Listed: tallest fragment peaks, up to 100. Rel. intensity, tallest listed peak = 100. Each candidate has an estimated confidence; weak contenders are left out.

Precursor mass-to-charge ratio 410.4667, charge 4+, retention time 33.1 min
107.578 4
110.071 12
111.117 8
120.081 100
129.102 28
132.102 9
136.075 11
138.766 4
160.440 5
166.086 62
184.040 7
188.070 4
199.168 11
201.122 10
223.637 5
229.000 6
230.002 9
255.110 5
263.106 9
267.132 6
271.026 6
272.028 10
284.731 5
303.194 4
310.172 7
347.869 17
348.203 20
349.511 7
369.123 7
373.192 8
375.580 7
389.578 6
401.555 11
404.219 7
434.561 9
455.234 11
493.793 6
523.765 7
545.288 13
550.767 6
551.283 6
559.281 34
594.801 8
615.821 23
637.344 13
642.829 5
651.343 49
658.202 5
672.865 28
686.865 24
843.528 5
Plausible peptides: {"LSHGRSRDHAIAATF": "secure"}
Elemental formula: C70H111N25O21; Bond coverage: 8 of 14; Precursor neutral mass: 1637.838 Da; Residues the ladder does not order: L1-S2, H3-D8
Ion assignments: 110.071 is imm H; 120.081 is imm F; 166.086 is y1+; 201.122 is b2+; 267.132 is y2+; 349.511 is b9+++; 373.192 is b10+++; 434.561 is b12+++; 455.234 is b8++; 523.765 is b9++; 550.767 is b10-NH3++; 559.281 is b10++; 615.821 is b11++; 642.829 is b12-NH3++; 651.343 is b12++; 686.865 is b13++

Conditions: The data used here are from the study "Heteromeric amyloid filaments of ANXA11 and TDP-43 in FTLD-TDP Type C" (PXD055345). Source organism: Homo sapiens. Experimental condition: material: prefrontal cortex, sarkosyl-insoluble filament extract; clinical group: FTLD-TDP type C; extract: sarkosyl-insoluble, chymotrypsin digest; fraction: 5. Enzyme: chymotrypsin. Setup: Q Exactive Plus, HCD.